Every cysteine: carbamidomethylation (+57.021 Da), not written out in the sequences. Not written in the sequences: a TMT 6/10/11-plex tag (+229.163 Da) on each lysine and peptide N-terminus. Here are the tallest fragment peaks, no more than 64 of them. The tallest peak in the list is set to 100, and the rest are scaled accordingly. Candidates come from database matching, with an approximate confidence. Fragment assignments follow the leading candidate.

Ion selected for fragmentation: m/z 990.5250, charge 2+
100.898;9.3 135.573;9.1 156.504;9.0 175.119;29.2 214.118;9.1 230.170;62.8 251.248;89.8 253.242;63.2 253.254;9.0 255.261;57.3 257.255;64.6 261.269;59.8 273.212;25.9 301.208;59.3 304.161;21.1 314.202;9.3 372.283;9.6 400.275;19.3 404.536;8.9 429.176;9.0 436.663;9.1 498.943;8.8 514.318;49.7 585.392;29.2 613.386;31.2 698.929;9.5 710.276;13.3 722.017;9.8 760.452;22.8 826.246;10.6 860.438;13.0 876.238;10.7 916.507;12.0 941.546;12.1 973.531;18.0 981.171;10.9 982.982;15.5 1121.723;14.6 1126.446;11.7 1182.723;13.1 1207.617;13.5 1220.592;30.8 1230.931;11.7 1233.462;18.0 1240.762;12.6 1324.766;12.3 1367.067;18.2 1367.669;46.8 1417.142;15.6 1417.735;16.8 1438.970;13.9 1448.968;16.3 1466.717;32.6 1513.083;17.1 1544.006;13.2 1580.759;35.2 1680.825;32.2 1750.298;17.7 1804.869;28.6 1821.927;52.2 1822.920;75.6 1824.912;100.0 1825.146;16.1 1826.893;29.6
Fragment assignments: y1+ = 175.119; cleaved tag = 230.170; a1+ = 273.212; b1+ = 301.208; y2+ = 304.161; a2+ = 372.283; b2+ = 400.275; b3+ = 514.318; a4+ = 585.392; b4+ = 613.386; b5+ = 760.452; y7+ = 860.438; y8+ = 973.531; y10+ = 1220.592; y11+ = 1367.669; y12+ = 1466.717; y13+ = 1580.759
Candidate: AVNVFCSISLINEER
Match confidence: firm
Other candidates: nothing close
Mods: only the fixed ones
Formula: C83[13C]4H143N22[15N]O27S
Monoisotopic mass: 1979.0349 Da
Precursor mass error: +0.3 ppm
Intensity explained: 33%
Bonds covered: 9 of 14
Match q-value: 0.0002
Species: Mytilus galloprovincialis
Precursor neutral mass: 1979.035 Da
Order not fixed by the main ion series: C6-S7, S9-E13

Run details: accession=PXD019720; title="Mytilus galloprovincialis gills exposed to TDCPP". Taxon: Mytilus galloprovincialis. Sample conditions: run type: fraction series; material: gills; mixed conditions: control, solvent control (acetone) and TDCPP 10 µg/L at 7 and 28 days; extract: high pH reversed-phase peptide fraction; fraction: fraction 6. Digestion: trypsin. The instrument used was LTQ Orbitrap Elite.